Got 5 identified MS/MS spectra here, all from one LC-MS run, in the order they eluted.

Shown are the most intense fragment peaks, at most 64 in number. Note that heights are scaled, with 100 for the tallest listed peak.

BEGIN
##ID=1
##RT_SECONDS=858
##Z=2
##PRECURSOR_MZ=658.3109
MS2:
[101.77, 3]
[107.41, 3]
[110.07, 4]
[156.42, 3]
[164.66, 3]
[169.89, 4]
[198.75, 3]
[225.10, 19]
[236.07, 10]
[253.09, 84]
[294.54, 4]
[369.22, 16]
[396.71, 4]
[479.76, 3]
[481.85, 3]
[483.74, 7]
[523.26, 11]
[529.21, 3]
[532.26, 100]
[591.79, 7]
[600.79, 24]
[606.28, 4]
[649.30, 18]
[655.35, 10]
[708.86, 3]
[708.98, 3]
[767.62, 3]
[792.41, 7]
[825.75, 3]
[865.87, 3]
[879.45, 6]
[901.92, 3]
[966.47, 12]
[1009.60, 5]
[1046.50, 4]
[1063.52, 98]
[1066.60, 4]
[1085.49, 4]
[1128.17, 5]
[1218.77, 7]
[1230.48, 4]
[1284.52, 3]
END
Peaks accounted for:
| m/z | ion |
|---|---|
| 369.22 | y(3) +PPR |
| 655.35 | y(6) +SAQ |
| 792.41 | y(7) +H |
| 396.71 | y(7)++ |
| 966.47 | y(9) +SS |
| 483.74 | y(9)++ |
| 1063.52 | y(10) +P |
| 532.26 | y(10)++ |
| 600.79 | y(11)++ +H |
| 253.09 | b(2) +DH |
| 1046.50 | y(10)-NH3 |
| 523.26 | y(10)-H2O++ |
| 591.79 | y(11)-H2O++ |
| 225.10 | a(2) |
| 649.30 | precursor-H2O++ |
| 110.07 | Imm-H |
First choice: DHPSSHSAQPPR
How sure: confident, 99%
Could also be: none in contention

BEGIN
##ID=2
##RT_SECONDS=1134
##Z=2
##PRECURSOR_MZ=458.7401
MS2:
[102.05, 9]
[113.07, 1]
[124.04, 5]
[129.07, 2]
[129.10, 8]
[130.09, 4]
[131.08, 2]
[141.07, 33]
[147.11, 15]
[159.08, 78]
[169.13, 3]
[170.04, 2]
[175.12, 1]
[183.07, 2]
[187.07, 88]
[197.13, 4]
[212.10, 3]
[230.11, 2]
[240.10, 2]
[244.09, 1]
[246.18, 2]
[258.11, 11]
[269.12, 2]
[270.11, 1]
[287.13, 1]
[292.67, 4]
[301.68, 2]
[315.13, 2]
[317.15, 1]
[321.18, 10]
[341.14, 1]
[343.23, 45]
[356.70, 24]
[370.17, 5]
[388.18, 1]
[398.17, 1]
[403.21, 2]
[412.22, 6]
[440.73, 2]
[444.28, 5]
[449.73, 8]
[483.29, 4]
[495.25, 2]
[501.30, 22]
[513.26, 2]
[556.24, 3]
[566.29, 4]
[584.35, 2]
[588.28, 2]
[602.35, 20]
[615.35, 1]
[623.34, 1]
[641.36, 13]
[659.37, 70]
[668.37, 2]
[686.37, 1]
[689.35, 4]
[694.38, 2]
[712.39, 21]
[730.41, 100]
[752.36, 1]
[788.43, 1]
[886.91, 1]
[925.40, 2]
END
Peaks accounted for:
| m/z | ion |
|---|---|
| 147.11 | y(1) +K |
| 246.18 | y(2) +V |
| 343.23 | y(3) +P |
| 444.28 | y(4) +T |
| 501.30 | y(5) +G |
| 602.35 | y(6) +T |
| 301.68 | y(6)++ |
| 659.37 | y(7) +G |
| 730.41 | y(8) +A |
| 187.07 | b(2) +GE |
| 258.11 | b(3) +A |
| 315.13 | b(4) +G |
| 129.10 | y(1)-H2O |
| 130.09 | y(1)-NH3 |
| 483.29 | y(5)-H2O |
| 292.67 | y(6)-H2O++ |
| 641.36 | y(7)-H2O |
| 321.18 | y(7)-H2O++ |
| 712.39 | y(8)-H2O |
| 356.70 | y(8)-H2O++ |
| 240.10 | b(3)-H2O |
| 398.17 | b(5)-H2O |
| 752.36 | b(9)-H2O |
| 159.08 | a(2) |
| 230.11 | a(3) |
| 287.13 | a(4) |
| 449.73 | precursor-H2O++ |
| 129.07 | AG internal |
| 169.13 | PV-CO internal |
| 197.13 | PV internal |
| 102.05 | Imm-E |
First choice: GEAGTGTPVK
How sure: confident, 99%
Could also be: none in contention

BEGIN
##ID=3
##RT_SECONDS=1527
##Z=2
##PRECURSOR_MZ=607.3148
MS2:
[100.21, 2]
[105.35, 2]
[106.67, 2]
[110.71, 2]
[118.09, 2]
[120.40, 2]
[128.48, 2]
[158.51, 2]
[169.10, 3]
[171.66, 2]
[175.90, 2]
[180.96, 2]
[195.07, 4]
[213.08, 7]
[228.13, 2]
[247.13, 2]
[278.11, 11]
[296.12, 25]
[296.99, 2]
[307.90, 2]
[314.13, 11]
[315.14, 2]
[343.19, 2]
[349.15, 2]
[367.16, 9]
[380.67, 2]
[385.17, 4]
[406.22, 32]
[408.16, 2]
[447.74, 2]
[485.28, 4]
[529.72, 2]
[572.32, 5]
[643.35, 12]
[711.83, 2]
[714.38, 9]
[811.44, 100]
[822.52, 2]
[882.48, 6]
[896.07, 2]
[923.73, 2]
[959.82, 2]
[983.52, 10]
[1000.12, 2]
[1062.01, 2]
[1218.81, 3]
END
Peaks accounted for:
| m/z | ion |
|---|---|
| 485.28 | y(4) |
| 572.32 | y(5) +S |
| 643.35 | y(6) +A |
| 714.38 | y(7) +A |
| 811.44 | y(8) +P |
| 406.22 | y(8)++ |
| 882.48 | y(9) +A |
| 983.52 | y(10) +T |
| 213.08 | b(2)-H2O |
| 314.13 | b(3)-H2O |
| 385.17 | b(4)-H2O |
| 169.10 | AP internal |
First choice: (ac)-TSTAPAASPNVR
How sure: fairly confident, 90%
Could also be: none in contention

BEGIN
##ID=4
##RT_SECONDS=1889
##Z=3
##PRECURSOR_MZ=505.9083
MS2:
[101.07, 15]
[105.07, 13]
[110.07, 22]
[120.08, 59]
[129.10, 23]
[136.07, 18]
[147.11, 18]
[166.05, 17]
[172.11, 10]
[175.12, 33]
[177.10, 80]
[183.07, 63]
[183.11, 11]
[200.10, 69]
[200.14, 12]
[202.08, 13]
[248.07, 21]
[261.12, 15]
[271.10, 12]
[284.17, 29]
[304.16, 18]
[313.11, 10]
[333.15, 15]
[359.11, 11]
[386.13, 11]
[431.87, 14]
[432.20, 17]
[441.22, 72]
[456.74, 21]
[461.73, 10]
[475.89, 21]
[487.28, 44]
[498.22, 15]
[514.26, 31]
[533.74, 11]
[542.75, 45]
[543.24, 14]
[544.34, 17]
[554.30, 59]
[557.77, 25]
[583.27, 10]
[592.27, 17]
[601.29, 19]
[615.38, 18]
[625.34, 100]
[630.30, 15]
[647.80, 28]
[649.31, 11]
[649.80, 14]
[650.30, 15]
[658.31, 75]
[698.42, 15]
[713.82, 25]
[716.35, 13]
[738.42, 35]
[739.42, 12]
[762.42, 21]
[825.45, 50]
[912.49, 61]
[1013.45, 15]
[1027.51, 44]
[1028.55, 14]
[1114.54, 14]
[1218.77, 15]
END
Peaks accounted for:
| m/z | ion |
|---|---|
| 175.12 | y(1) +R |
| 304.16 | y(2) +E |
| 441.22 | y(3) +H |
| 554.30 | y(4) +L |
| 625.34 | y(5) +A |
| 738.42 | y(6) +L |
| 825.45 | y(7) +S |
| 912.49 | y(8) +S |
| 456.74 | y(8)++ |
| 1027.51 | y(9) +D |
| 514.26 | y(9)++ |
| 1114.54 | y(10) +S |
| 557.77 | y(10)++ |
| 601.29 | y(11)++ +S |
| 658.31 | y(13)++ +GG |
| 200.10 | b(2) +AQ |
| 649.31 | y(13)-H2O++ |
| 649.80 | y(13)-NH3++ |
| 713.82 | y(14)-NH3++ |
| 183.07 | b(2)-NH3 |
| 172.11 | a(2) |
| 202.08 | GGS internal |
| 101.07 | Imm-Q |
| 110.07 | Imm-H |
| 650.30 | y(13)-NH3++ 13C |
First choice: AQGGSSDSSLALHER isolated at M+1
How sure: fairly confident, 90%
Could also be: none in contention

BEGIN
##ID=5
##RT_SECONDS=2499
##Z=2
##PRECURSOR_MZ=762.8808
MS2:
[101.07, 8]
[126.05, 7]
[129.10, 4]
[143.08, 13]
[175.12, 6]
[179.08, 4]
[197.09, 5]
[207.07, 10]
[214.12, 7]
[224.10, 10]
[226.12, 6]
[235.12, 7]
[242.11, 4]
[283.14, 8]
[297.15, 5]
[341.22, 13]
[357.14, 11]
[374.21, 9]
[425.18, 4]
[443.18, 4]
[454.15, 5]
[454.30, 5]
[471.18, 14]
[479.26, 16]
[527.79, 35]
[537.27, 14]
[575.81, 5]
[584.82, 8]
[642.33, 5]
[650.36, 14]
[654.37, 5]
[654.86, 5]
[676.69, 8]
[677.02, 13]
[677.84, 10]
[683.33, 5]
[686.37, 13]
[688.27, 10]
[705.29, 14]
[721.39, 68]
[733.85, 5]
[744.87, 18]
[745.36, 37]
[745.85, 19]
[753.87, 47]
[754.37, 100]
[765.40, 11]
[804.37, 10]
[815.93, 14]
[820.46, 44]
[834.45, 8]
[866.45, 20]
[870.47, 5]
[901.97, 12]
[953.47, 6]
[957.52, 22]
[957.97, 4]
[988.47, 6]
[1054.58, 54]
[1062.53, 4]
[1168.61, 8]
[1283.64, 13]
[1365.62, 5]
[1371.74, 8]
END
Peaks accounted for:
| m/z | ion |
|---|---|
| 175.12 | y(1) +R |
| 374.21 | y(3) +QA |
| 537.27 | y(4) +Y |
| 650.36 | y(5) +L |
| 721.39 | y(6) +A |
| 820.46 | y(7) +V |
| 957.52 | y(8) +H |
| 479.26 | y(8)++ |
| 1054.58 | y(9) +P |
| 527.79 | y(9)++ |
| 1168.61 | y(10) +N |
| 584.82 | y(10)++ |
| 1283.64 | y(11) +D |
| 642.33 | y(11)++ |
| 677.84 | y(12)++ +A |
| 242.11 | b(2) +(ac)-QA |
| 357.14 | b(3) +D |
| 471.18 | b(4) +N |
| 705.29 | b(6) +PH |
| 804.37 | b(7) +V |
| 988.47 | b(9) +AL |
| 224.10 | b(2)-H2O |
| 454.15 | b(4)-NH3 |
| 688.27 | b(6)-NH3 |
| 143.08 | a(1) |
| 214.12 | a(2) |
| 443.18 | a(4) |
| 753.87 | precursor-H2O++ |
| 754.37 | precursor-NH3++ |
| 235.12 | PH internal |
| 101.07 | Imm-Q |
First choice: (ac)-QADNPHVALYQAR
How sure: confident, 99%
Could also be: none in contention

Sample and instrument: Taxon: Homo sapiens. The proteins had been digested by trypsin. MS2 fragmentation method: HCD.